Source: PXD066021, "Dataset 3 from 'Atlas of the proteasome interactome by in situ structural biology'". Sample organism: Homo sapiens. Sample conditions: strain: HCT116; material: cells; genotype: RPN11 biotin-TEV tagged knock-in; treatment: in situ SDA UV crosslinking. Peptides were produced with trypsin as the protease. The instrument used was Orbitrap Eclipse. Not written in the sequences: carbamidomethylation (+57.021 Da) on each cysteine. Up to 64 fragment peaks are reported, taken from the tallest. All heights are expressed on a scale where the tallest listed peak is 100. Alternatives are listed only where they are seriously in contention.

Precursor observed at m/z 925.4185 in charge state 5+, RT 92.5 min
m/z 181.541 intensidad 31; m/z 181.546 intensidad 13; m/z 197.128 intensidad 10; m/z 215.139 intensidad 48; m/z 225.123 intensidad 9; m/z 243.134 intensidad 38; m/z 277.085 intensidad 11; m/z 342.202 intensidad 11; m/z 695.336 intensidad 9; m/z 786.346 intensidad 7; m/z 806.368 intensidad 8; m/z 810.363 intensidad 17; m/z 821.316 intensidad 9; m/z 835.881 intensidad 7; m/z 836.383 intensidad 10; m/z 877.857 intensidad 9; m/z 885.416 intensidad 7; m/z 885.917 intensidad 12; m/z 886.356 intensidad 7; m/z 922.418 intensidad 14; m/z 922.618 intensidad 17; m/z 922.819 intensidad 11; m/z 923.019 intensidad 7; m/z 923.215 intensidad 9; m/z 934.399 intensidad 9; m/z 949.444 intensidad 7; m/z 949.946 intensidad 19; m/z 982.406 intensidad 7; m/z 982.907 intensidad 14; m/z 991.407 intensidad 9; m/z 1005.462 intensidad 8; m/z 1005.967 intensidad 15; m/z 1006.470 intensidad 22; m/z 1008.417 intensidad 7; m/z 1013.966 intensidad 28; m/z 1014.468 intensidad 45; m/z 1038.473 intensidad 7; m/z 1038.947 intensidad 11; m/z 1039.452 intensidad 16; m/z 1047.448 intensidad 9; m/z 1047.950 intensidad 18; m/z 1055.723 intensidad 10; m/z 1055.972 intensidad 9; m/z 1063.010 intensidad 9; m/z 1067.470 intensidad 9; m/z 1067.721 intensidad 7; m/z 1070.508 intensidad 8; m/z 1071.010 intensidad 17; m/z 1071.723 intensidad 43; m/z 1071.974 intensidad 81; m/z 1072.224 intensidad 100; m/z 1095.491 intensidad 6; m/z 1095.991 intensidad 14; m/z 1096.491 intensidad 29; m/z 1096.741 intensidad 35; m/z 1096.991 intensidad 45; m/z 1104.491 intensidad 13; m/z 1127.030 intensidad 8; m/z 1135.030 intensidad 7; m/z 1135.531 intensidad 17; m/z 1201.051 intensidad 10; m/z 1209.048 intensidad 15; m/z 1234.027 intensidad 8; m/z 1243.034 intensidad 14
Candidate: EIVPYNMAHNAEHEACDLLM(+15.99)EIEQVDM(+15.99)LEKDIDENAYAK 0.90
Modified residues: oxidation on M20 and oxidation on M27
Calculated monoisotopic mass: 4622.0597 Da
Intensity explained: 49%
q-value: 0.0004
Source protein: 26S proteasome non-ATPase regulatory subunit 2 (PSMD2, Q13200)
Residues: 190-228
Neutral mass: 4622.056 Da
Stretches of unproven order: E1-I2, P4-D17, D26-K30, D31-I32, E34-K39
Peaks accounted for:
a2: 215.139
b2-H2O: 225.123
b2: 243.134
b3: 342.202
y6: 695.336
y7: 810.363
y14 2+: 835.881
y14 2+ iso1: 836.383
y15 2+: 885.416
y15 2+ iso1: 885.917
y16 2+: 949.444
b17-H2O 2+: 982.406
b17-NH3 2+: 982.907
b17 2+: 991.407
y17-NH3 2+: 1005.462
y17-NH3 2+ iso1: 1005.967
y17-NH3 2+ iso2: 1006.470
y17 2+: 1013.966
y17 2+ iso1: 1014.468
y9: 1038.473
b18-H2O 2+: 1038.947
b18-H2O 2+ iso1: 1039.452
b18 2+: 1047.950
y18 2+: 1070.508
y18 2+ iso1: 1071.010
b19-H2O 2+: 1095.491
b19-NH3 2+: 1095.991
b19-NH3 2+ iso1: 1096.491
b19-NH3 2+ iso2: 1096.991
b19 2+: 1104.491
y19 2+: 1135.030
y19 2+ iso1: 1135.531
b21-NH3 2+: 1234.027